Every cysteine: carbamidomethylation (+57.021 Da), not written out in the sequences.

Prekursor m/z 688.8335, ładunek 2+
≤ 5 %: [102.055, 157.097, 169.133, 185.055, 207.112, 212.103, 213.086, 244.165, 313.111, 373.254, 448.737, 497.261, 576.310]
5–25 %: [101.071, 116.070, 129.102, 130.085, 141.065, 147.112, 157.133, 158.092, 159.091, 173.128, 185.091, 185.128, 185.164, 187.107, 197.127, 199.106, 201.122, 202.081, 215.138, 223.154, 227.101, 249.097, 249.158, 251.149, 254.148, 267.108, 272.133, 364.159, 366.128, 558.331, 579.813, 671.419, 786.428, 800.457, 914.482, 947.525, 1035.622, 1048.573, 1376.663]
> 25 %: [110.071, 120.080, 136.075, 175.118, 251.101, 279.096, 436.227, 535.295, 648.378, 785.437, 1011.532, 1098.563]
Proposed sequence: DYSPEHLVFNR
Confidence: almost certain, 99%
Modified residues: none; Precursor error: +0.3 ppm; Order taken from the database: D1-Y2, F9-N10
Fragment annotation: {"E immonium": 102.055, "H immonium": 110.071, "F immonium": 120.080, "Y immonium": 136.075, "internal-SP-CO": 157.097, "y1-NH3": 158.092, "y1": 175.118, "internal-SP": 185.091, "internal-PE-CO": 199.106, "internal-HL-CO": 223.154, "internal-PE": 227.101, "internal-EH-H2O": 249.097, "a2": 251.101, "internal-HL": 251.149, "internal-EH": 267.108, "y2-NH3": 272.133, "b2": 279.096, "internal-PEH": 364.159, "b3": 366.128, "y3": 436.227, "y7-H2O++": 448.737, "y8-H2O++": 497.261, "y4": 535.295, "internal-PEHLV": 576.310, "y5": 648.378, "y6": 785.437, "y7": 914.482, "y8": 1011.532, "y9": 1098.563}

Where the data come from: The digestion used trypsin. MS used: Q Exactive. Where isotope peaks gave a fragment's charge, it was converted to its singly charged m/z.